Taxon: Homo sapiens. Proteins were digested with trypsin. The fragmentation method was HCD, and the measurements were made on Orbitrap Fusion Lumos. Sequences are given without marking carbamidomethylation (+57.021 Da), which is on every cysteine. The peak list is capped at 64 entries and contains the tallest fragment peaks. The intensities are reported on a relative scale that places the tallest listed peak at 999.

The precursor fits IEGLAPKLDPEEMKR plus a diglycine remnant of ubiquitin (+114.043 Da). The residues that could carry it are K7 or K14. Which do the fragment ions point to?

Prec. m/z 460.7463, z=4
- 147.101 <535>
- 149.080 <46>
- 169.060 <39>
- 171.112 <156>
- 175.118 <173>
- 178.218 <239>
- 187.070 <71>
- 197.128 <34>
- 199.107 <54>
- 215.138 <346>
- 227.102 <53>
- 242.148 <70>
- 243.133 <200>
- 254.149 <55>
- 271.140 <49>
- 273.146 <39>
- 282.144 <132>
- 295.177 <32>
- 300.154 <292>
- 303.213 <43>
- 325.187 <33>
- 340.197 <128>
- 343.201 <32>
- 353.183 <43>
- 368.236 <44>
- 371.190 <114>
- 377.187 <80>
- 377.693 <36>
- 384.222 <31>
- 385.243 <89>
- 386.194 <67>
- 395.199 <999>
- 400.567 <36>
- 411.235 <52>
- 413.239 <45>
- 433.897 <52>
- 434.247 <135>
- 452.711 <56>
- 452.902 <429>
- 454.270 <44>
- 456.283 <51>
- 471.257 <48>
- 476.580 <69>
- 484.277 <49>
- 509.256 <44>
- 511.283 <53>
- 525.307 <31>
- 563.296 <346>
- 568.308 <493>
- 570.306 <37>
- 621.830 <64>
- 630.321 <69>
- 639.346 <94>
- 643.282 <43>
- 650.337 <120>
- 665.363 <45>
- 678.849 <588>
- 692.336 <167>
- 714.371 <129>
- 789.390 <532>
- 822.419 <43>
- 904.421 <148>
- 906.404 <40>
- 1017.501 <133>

Result: site K7, IEGLAPK[GG]LDPEEMKR. For y6^2+ at 395.199, y4 at 563.296 and y6 at 789.390, K7 gives a match and placement on K14 gives none.

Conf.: very high, 99%
Matched peaks:
- y6^2+, 395.199
- y10^2+, 678.849
- y6, 789.390
- int(PK[GG]LD), 568.308
- y10^3+, 452.902
- a2, 215.138
- y4, 563.296
- b3, 300.154
- b2, 243.133
- y1, 175.118
- y5, 692.336
- int(GL), 171.112
- y7, 904.421
- y8, 1017.501
- b3-18, 282.144
- y11^2+, 714.371
- int(PK[GG]), 340.197
- int(EGLA), 371.190
- b11^2+, 639.346
- a4, 385.243
- int(EG), 187.070
- int(GLA), 242.148
- y11^3+, 476.580
- y9^2+, 630.321
- y6-18^2+, 386.194
- y7^2+, 452.711
- int(PE-28), 199.107
- int(PE), 227.102
- int(APK[GG]), 411.235
- a5, 456.283
- b5, 484.277
- int(K[GG]LD), 471.257
- int(PK[GG]LDP), 665.363
- b4, 413.239
- y8^2+, 509.256
- y2, 303.213
- y4-18^2+, 273.146
- int(EG-18), 169.060